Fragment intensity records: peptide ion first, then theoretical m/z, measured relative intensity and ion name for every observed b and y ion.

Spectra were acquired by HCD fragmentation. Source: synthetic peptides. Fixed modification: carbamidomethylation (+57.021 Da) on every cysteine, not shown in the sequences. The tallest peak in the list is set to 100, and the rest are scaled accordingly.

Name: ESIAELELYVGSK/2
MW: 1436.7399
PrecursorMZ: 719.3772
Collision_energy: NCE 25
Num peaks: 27
147.113 4 y1
217.082 20 b2
234.145 6 y2
291.166 38 y3
330.166 20 b3
390.235 22 y4
401.203 14 b4
454.758 1 y8++
519.279 2 y9++
530.246 10 b5
553.298 33 y5
554.798 5 y10++
611.340 10 y11++
643.330 6 b6
654.856 1 y12++
666.382 34 y6
772.372 5 b7
795.425 77 y7
885.456 4 b8
908.509 100 y8
1037.551 85 y9
1048.520 3 b9
1108.589 100 y10
1147.588 2 b10
1221.672 14 y11
1291.642 1 b12
1308.705 1 y12

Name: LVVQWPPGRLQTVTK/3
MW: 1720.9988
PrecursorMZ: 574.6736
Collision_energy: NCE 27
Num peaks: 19
147.113 5 y1
213.160 46 b2
248.160 7 y2
312.228 5 b3
347.229 1 y3
440.287 5 b4
448.277 1 y4
500.301 6 y9++
548.827 96 y10++
626.366 5 b5
641.867 72 y11++
689.419 1 y6
705.896 33 y12++
723.419 1 b6
755.430 100 y13++
804.965 10 y14++
999.595 7 y9
1096.647 15 y10
1282.727 3 y11

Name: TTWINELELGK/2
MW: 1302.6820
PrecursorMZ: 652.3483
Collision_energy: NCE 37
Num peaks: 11
147.113 15 y1
203.103 36 b2
204.134 67 y2
317.218 86 y3
389.182 10 b3
446.261 48 y4
559.345 39 y5
688.388 23 y6
802.430 100 y7
915.515 64 y8
1101.594 24 y9

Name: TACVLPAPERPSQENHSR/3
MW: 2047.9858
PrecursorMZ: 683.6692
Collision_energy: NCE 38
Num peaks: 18
173.092 13 b2
175.119 29 y1
262.151 7 y2
333.123 27 b3
399.210 3 y3
432.191 9 b4
513.253 7 y4
555.774 12 y9++
642.295 5 y5
668.821 17 y11++
704.340 9 y12++
752.866 100 y13++
809.408 38 y14++
858.942 15 y15++
894.428 3 b16++
938.958 7 y16++
939.460 11 b9
954.439 23 y8

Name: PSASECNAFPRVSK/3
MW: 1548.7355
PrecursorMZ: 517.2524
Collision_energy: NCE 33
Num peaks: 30
147.113 8 y1
185.092 14 b2
234.145 6 y2
256.129 5 b3
293.687 7 y5++
333.213 2 y3
343.161 5 b4
367.221 5 y6++
402.740 2 y7++
459.761 2 y8++
472.204 13 b5
489.314 4 y4
539.777 12 y9++
586.367 100 y5
604.298 5 y10++
609.272 3 b11++
632.234 7 b6
647.814 16 y11++
658.806 2 b12++
683.333 19 y12++
702.322 2 b13++
726.849 34 y13++
733.436 35 y6
746.277 13 b7
804.473 18 y7
817.315 9 b8
918.516 12 y8
1078.546 5 y9
1207.589 1 y10
1294.621 1 y11

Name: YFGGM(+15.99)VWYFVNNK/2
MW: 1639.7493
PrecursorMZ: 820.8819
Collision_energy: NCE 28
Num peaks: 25
147.113 8 y1
261.156 21 y2
311.139 41 b2
368.160 14 b3
375.199 61 y3
425.182 6 b4
474.267 35 y4
572.217 17 b5
608.795 1 y9++
621.336 63 y5
637.305 1 y10++
665.816 4 y11++
671.286 20 b6
739.350 18 y12++
784.399 77 y6
857.365 20 b7
970.478 100 y7
1020.428 11 b8
1069.547 42 y8
1167.497 8 b9
1216.582 10 y9
1273.603 12 y10
1330.625 80 y11
1380.608 1 b11
1477.693 3 y12

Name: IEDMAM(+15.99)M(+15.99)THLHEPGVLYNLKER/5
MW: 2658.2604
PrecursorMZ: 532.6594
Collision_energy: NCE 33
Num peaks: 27
175.119 22 y1
243.134 40 b2
273.174 3 y4++
304.162 14 y2
330.195 6 y5++
358.161 14 b3
396.896 41 y10+++
411.727 24 y6++
432.257 29 y3
468.269 30 y7++
485.597 8 y12+++
517.803 7 y8++
545.341 26 y4
546.314 21 y9++
568.978 5 y14+++
594.840 100 y10++
602.660 9 y15+++
651.672 13 y16+++
659.383 47 y5
700.684 15 y17+++
724.363 23 y18+++
822.447 62 y6
919.418 9 b16++
935.531 31 y7
1034.599 5 y8
1091.621 8 y9
1188.674 19 y10

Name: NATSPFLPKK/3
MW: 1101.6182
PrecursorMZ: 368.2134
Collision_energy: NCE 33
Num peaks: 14
147.113 31 y1
186.087 10 b2
186.634 10 y3++
243.176 1 y4++
275.208 18 y2
287.135 1 b3
365.237 47 y6++
372.261 100 y3
374.167 1 b4
408.753 7 y7++
485.345 25 y4
494.795 6 y9++
632.413 22 y5
729.466 18 y6